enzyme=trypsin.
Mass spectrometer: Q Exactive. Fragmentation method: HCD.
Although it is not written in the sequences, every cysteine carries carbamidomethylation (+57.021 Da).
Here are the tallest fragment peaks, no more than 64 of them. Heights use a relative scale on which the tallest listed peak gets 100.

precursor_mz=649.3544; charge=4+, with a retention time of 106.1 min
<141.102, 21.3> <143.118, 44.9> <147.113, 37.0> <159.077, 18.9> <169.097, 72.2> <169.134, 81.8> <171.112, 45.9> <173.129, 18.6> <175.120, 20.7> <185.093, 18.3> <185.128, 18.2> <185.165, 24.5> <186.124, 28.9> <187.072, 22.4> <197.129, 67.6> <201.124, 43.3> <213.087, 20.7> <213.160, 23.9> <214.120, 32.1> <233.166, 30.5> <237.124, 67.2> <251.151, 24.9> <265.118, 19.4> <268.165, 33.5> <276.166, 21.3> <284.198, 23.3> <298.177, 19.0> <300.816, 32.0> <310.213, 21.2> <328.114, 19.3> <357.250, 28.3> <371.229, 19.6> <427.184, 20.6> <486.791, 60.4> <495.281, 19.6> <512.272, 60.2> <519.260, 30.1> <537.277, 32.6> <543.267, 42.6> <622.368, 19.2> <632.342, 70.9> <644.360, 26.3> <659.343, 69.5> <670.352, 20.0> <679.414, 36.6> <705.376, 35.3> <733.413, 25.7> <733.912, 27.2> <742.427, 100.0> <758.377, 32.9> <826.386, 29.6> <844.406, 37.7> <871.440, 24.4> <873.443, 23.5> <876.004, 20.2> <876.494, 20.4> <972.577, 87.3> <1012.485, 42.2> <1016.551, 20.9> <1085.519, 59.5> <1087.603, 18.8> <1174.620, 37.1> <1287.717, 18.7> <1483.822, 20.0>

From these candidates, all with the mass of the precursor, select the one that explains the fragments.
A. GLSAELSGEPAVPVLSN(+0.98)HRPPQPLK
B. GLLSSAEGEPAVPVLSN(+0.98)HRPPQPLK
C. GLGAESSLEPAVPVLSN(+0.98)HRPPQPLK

Select B (GLLSSAEGEPAVPVLSN(+0.98)HRPPQPLK). The b and y ions that match come to 16 for A, 18 for B and 16 for C.

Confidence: confident
Assignments: 143.12 (a(2)+); 147.11 (y(1)+); 171.11 (b(2)+); 268.17 (internal PAV); 284.20 (b(3)+); 310.21 (internal PVL); 357.25 (y(3)+); 371.23 (b(4)+); 486.79 (y(8)++); 495.28 (y(13)+++); 512.27 (internal PVLSN(+0.98)); 644.36 (y(11)++); 679.41 (y(6)+); 733.41 (y(13)-H2O++); 733.91 (y(13)-NH3++); 742.43 (y(13)++); 826.39 (b(9)-H2O+); 844.41 (b(9)+); 871.44 (b(18)-H2O++); 876.00 (y(16)++); 972.58 (y(8)+); 1012.49 (b(11)+); 1087.60 (y(9)+); 1174.62 (y(10)+); 1287.72 (y(11)+); 1483.82 (y(13)+)